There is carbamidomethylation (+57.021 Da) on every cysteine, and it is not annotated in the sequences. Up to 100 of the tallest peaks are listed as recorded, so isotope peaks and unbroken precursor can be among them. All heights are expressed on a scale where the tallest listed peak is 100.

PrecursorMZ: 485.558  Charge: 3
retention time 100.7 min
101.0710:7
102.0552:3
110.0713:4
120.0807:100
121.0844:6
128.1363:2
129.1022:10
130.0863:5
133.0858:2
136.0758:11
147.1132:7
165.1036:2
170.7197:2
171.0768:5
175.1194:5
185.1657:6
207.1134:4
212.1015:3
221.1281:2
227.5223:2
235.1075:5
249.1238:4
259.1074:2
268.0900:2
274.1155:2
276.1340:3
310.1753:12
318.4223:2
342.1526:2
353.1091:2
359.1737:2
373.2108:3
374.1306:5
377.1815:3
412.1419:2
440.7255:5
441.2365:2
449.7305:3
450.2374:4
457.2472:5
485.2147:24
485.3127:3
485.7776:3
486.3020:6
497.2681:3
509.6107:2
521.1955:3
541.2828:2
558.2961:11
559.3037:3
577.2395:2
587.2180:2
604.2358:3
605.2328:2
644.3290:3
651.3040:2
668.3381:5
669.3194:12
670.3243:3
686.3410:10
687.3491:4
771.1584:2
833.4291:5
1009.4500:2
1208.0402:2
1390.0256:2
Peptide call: FSGNDTFQTFYK
Confidence: 0.99
Could also be: none
Modified residues: none | Molecular formula: C68H91N15O21 | Explained intensity: 66% | Backbone bonds with an ion: 8 of 11 | Precursor neutral mass: 1453.652 Da | Order taken from the database: F1-S2, G3-D5
Matched peaks: 147.1132 [y1], 310.1753 [y2], 457.2472 [y3], 558.2961 [y4], 686.3410 [y5], 833.4291 [y6], 235.1075 [b2], 521.1955 [b5], 129.1022 [y1-18], 130.0863 [y1-17], 668.3381 [y5-18], 669.3194 [y5-17], 274.1155 [b3-18], 604.2358 [b6-18], 207.1134 [a2], 221.1281 [int TF-28], 249.1238 [int TF], 276.1340 [int FQ], 359.1737 [int TFQ-18], 374.1306 [int SGND], 377.1815 [int TFQ], 101.0710 [immonium Q], 120.0807 [immonium F], 136.0758 [immonium Y], 121.0844 [immonium F isotope], 559.3037 [y4 isotope], 670.3243 [y5-17 isotope], 687.3491 [y5 isotope]

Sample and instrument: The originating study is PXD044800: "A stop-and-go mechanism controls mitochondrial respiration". The sample was prepared from Saccharomyces cerevisiae. Sample conditions: material: mitochondria. Digestion protease: trypsin. The spectra were recorded on Orbitrap Exploris 480.